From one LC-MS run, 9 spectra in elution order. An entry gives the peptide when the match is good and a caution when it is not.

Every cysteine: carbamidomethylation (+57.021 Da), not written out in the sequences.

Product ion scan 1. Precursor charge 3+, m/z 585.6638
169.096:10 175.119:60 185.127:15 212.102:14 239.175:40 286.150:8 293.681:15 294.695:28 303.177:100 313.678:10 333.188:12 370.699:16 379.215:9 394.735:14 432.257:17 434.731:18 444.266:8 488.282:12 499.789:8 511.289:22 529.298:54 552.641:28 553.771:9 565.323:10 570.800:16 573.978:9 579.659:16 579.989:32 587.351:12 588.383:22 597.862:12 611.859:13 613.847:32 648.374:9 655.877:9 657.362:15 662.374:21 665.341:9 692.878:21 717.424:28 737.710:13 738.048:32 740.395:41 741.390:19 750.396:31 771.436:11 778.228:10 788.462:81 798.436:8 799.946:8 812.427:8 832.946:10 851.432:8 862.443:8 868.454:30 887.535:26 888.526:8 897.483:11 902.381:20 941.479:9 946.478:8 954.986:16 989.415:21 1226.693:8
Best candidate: VK[+28.0313]DASPNQVAEK[+28.0313]VASR, probability 90%
Precursor mass error: +0.5 ppm | Cleavages seen: 14 of 15
Ion assignments: 788.462 = y7; 175.119 = y1; 529.298 = b5; 740.395 = b7; 239.175 = b2-NH3; 579.989 = precursor-NH3³⁺; 613.847 = y11²⁺; 750.396 = y14²⁺; 868.454 = b8; 294.695 = y5²⁺; 552.641 = y15³⁺; 717.424 = y6; 887.535 = y8; 588.383 = y5; 511.289 = b5-H2O; 692.878 = y13²⁺; 662.374 = b12²⁺; 741.390 = y14-H2O²⁺; 434.731 = b8²⁺; 432.257 = y4; 579.659 = precursor-H2O³⁺; 370.699 = b7²⁺; 657.362 = y12²⁺; 394.735 = y7²⁺; 212.102 = int(PN); 333.188 = y3; 771.436 = y7-NH3; 565.323 = y10²⁺; 313.678 = b6²⁺; 1226.693 = y11; 499.789 = y9-NH3²⁺; 444.266 = y8²⁺; 851.432 = b8-NH3

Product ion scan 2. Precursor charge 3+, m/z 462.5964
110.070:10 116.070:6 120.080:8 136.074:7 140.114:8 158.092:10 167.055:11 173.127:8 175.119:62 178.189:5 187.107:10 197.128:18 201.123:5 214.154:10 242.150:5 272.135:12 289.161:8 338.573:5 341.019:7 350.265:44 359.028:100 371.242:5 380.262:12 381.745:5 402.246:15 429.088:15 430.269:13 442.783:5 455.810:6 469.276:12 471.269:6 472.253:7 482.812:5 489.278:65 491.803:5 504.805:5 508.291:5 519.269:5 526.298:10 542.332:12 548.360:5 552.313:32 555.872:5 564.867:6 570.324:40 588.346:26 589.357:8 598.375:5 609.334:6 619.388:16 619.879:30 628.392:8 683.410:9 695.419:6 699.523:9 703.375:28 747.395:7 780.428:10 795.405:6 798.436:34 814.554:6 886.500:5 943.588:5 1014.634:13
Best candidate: K[+28.0313]PASGTLDVSLNR, probability 80%
Ion assignments: 489.278 = y4; 175.119 = y1; 570.324 = b6; 798.436 = b8; 552.313 = b6-H2O; 703.375 = y6; 588.346 = y5; 402.246 = y3; 469.276 = b5; 542.332 = a6; 272.135 = y2-NH3; 187.107 = int(VS); 158.092 = y1-NH3; 780.428 = b8-H2O; 683.410 = b7; 289.161 = y2; 173.127 = int(SL-CO); 472.253 = y4-NH3; 471.269 = y4-H2O; 201.123 = int(SL)

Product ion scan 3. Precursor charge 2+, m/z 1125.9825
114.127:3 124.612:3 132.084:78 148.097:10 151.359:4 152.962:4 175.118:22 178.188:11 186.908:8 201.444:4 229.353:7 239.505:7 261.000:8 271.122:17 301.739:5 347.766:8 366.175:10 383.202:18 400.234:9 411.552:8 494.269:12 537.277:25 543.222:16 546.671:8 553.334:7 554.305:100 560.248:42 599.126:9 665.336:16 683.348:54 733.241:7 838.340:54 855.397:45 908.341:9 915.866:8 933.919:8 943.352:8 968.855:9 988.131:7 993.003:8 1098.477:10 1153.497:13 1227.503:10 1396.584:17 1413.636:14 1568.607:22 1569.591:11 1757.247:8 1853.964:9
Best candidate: MR[+28.0313]EDYDSVEQDGDEPGPQR, probability 55%
Ion assignments: 554.305 = y5; 683.348 = y6; 838.340 = b6; 855.397 = y8; 560.248 = b4; 537.277 = y5-NH3; 175.118 = y1; 1568.607 = b13; 383.202 = y3-NH3; 1396.584 = b11; 543.222 = b4-NH3; 665.336 = y6-H2O; 1413.636 = y13; 1153.497 = b9; 1227.503 = y11; 1098.477 = y10; 400.234 = y3; 908.341 = b7-NH3

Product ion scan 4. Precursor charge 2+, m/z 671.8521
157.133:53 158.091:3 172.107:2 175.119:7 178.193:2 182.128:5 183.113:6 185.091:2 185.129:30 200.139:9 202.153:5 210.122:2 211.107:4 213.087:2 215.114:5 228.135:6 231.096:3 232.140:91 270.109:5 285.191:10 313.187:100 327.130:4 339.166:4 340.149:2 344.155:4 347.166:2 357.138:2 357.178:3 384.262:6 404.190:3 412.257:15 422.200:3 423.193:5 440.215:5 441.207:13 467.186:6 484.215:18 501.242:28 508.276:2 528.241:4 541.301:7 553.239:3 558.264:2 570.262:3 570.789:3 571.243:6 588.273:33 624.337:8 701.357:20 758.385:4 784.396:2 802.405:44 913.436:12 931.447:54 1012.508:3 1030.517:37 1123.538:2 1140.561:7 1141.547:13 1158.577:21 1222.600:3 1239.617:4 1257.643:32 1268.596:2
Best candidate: [+28.0313]-GVQVETISPGDGR, probability 90%
Precursor mass error: +0.6 ppm | Cleavages seen: 12 of 12
Ion assignments: 313.187 = b3; 232.140 = y2; 931.447 = y9; 157.133 = a2; 802.405 = y8; 1030.517 = y10; 588.273 = y6; 1257.643 = y12; 185.129 = b2; 501.242 = y5; 1158.577 = y11; 701.357 = y7; 484.215 = y5-NH3; 412.257 = b4; 1141.547 = y11-NH3; 913.436 = y9-H2O; 285.191 = a3; 200.139 = int(VQ-CO); 624.337 = b6-H2O; 1140.561 = y11-H2O; 175.119 = y1; 541.301 = b5; 384.262 = a4; 228.135 = int(VQ); 571.243 = y6-NH3; 270.109 = int(PGD); 215.114 = y2-NH3; 327.130 = int(PGDG); 339.166 = int(QVE-H2O); 1012.508 = y10-H2O; 570.262 = y6-H2O; 404.190 = y4; 357.178 = int(QVE); 158.091 = y1-NH3; 570.789 = y11-H2O²⁺; 231.096 = int(ET); 784.396 = y8-H2O; 357.138 = int(SPGD); 347.166 = y3; 185.091 = int(SP); 213.087 = int(ET-H2O)

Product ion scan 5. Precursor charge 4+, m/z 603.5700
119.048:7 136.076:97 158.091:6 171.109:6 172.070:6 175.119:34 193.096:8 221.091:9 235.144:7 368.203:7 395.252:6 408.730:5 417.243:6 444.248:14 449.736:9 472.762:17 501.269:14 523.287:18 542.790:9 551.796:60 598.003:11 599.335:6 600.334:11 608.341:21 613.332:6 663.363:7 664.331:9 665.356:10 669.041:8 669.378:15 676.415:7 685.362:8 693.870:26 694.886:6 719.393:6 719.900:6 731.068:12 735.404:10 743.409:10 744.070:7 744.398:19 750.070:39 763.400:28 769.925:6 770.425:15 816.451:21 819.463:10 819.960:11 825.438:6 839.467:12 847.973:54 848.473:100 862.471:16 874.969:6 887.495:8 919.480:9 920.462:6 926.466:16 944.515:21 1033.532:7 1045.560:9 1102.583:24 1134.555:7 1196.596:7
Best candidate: not identified

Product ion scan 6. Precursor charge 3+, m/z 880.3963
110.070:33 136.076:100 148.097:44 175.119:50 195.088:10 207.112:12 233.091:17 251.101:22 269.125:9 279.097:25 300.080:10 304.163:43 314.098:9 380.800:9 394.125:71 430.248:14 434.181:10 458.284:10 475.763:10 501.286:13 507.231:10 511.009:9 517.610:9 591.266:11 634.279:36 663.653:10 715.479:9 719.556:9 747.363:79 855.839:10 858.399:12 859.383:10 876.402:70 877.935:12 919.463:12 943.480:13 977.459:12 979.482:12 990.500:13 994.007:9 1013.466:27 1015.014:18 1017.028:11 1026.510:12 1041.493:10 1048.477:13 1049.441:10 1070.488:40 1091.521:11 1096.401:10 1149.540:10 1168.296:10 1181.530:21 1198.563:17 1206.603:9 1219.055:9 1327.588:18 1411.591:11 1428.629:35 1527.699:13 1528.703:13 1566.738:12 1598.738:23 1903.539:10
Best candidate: no peptide assigned

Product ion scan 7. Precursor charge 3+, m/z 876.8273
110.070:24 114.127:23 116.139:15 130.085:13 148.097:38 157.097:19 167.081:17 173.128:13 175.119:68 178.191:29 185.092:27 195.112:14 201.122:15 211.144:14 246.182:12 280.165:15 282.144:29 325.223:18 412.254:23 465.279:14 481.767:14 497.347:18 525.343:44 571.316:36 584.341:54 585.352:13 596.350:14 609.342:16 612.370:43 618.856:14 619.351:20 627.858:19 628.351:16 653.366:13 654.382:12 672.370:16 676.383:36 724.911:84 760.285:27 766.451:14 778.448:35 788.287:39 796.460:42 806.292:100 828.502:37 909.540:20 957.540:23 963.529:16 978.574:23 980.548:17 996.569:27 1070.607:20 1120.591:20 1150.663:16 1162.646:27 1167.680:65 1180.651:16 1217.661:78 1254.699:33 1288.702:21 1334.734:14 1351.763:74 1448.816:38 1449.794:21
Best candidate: LSPAK[+28.0313]SPSLSPSPPSPIEK[+28.0313]TPLGER, probability 85%
Precursor mass error: +2.5 ppm | Cleavages seen: 16 of 24
Ion assignments: 724.911 = y13²⁺; 1351.763 = y12; 175.119 = y1; 1167.680 = y10; 584.341 = y10²⁺; 525.343 = b5; 612.370 = b6; 796.460 = b8; 1448.816 = y13; 828.502 = y7; 571.316 = y5; 676.383 = y12²⁺; 778.448 = b8-H2O; 1254.699 = y11; 282.144 = int(PSP); 1162.646 = b12-H2O; 185.092 = int(SP); 996.569 = b10; 957.540 = y8; 978.574 = b10-H2O; 412.254 = int(SPAK[+28.0313]); 1070.607 = y9; 909.540 = b9; 619.351 = y11-NH3²⁺; 627.858 = y11²⁺; 157.097 = int(SP-CO); 325.223 = int(PAK[+28.0313]); 497.347 = a5; 167.081 = int(SP-H2O); 672.370 = y6; 1150.663 = y10-NH3; 1180.651 = b12; 201.122 = b2; 280.165 = b3-H2O; 211.144 = int(PI); 618.856 = y11-H2O²⁺; 195.112 = int(PP); 1334.734 = y12-NH3; 173.128 = a2

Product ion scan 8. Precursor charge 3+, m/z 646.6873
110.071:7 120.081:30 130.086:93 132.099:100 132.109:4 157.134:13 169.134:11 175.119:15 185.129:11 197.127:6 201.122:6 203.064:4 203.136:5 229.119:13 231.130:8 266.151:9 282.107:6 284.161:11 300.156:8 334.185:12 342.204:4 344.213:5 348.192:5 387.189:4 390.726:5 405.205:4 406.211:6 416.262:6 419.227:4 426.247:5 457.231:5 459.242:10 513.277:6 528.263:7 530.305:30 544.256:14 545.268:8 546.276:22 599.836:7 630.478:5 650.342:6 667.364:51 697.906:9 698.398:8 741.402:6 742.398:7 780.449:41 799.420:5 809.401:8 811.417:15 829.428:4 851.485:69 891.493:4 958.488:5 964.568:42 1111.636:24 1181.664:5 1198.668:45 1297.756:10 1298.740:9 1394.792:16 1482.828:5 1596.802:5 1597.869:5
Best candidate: [+28.0313]-EAIDSPVSFLALHNQIR, probability 90%
Precursor mass error: +1.6 ppm | Cleavages seen: 13 of 16
Ion assignments: 130.086 = a1; 851.485 = y7; 667.364 = y5; 1198.668 = y10; 964.568 = y8; 780.449 = y6; 530.305 = y4; 120.081 = immonium F; 1111.636 = y9; 1394.792 = y12; 175.119 = y1; 544.256 = b5; 157.134 = int(AI-CO); 229.119 = b2; 334.185 = y5²⁺; 284.161 = int(SPV); 185.129 = int(AI); 169.134 = int(PV-CO); 697.906 = y12²⁺; 266.151 = int(SPV-H2O); 809.401 = b8-H2O; 300.156 = int(AID); 110.071 = immonium H; 599.836 = y10²⁺; 201.122 = a2; 197.127 = int(PV); 416.262 = y3; 650.342 = y5-NH3; 513.277 = y4-NH3; 457.231 = b4; 426.247 = y7²⁺; 390.726 = y6²⁺; 348.192 = int(SFL); 387.189 = int(AIDS); 419.227 = int(SFLA); 342.204 = b3

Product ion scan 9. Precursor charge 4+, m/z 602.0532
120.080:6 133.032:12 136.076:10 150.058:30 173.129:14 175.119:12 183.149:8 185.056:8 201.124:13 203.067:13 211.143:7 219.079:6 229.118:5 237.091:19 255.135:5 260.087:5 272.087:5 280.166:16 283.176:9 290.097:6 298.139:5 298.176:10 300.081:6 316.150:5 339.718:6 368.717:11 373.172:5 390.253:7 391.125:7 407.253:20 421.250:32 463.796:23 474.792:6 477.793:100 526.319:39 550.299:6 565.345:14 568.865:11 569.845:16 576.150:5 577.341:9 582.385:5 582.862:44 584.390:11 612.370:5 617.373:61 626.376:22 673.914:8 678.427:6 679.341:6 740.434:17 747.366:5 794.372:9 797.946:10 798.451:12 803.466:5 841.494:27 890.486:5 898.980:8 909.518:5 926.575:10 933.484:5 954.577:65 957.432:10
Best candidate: [+28.0313]-KHK[+28.0313]DLYLPLSLDDSDSLGDSM, probability 90%
Precursor mass error: +0.2 ppm | Cleavages seen: 12 of 20
Ion assignments: 477.793 = b7²⁺; 954.577 = b7; 617.373 = b10-H2O²⁺; 582.862 = b9²⁺; 526.319 = b8²⁺; 421.250 = b6²⁺; 150.058 = y1; 841.494 = b6; 626.376 = b10²⁺; 237.091 = y2; 740.434 = b12²⁺; 280.166 = int(PLS-H2O); 173.129 = int(LS-CO); 565.345 = b4; 203.067 = int(DS); 201.124 = int(LS); 798.451 = b13²⁺ iso1; 136.076 = immonium Y; 797.946 = b13²⁺; 298.176 = int(PLS); 283.176 = b4²⁺; 673.914 = b11-H2O²⁺; 898.980 = b15²⁺; 183.149 = int(LP-CO); 185.056 = int(DS-H2O); 391.125 = y4-H2O; 211.143 = int(LP); 678.427 = b5; 339.718 = b5²⁺; 290.097 = int(SDS); 219.079 = y2-H2O; 229.118 = int(DL); 272.087 = int(SDS-H2O); 260.087 = int(GDS); 933.484 = b16-H2O²⁺; 373.172 = int(DSLG); 316.150 = int(SLD); 298.139 = int(SLD-H2O)

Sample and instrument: The sample was sourced from Mus musculus. Experimental condition: strain: C57BL/6; material: primary cortical neurons (embryonic, 7 days in vitro); medium: neurobasal medium with B27; extract: N-terminal peptide enrichment (TAILS); fraction: fraction 2. Protease used: trypsin. Note that the data were acquired on LTQ Orbitrap with HCD fragmentation.